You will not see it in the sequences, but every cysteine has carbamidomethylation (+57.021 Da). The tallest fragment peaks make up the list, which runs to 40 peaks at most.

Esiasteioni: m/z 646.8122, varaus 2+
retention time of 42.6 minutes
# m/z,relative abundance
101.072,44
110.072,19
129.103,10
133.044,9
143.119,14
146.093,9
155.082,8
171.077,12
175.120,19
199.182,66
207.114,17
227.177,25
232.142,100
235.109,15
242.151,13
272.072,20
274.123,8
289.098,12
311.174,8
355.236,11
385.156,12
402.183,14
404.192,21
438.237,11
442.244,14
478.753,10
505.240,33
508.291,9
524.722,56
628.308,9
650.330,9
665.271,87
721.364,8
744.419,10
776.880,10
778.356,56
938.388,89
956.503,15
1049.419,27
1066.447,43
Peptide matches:
1) LLQCICTGN[Deamidated]GR, probability 99%
Modifications: deamidation on N9; Molecular formula: C51H89N17O18S2; Calculated monoisotopic mass: 1291.6013 Da; Precursor error: +6.6 ppm; Matched intensity: 75%; Protein match: Fibronectin (FN1, P02751); Residues: 255-265; Species: Homo sapiens; Neutral mass: 1291.610 Da
Fragment annotation: 175.120 y1, 232.142 y2, 404.192 y4, 505.240 y5, 665.271 y6, 778.356 y7, 938.388 y8, 1066.447 y9, 227.177 b2, 355.236 b3, 1049.419 y9-NH3, 524.722 y9-H2O++, 199.182 a2, 242.151 int(LQ), 274.123 int(CI), 289.098 int(QC), 402.183 int(LQC), 101.072 immonium Q, 133.044 immonium C(cam)

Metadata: Sample species: Homo sapiens. Sample conditions: material: cell-derived extracellular matrix. Acquired with HCD fragmentation.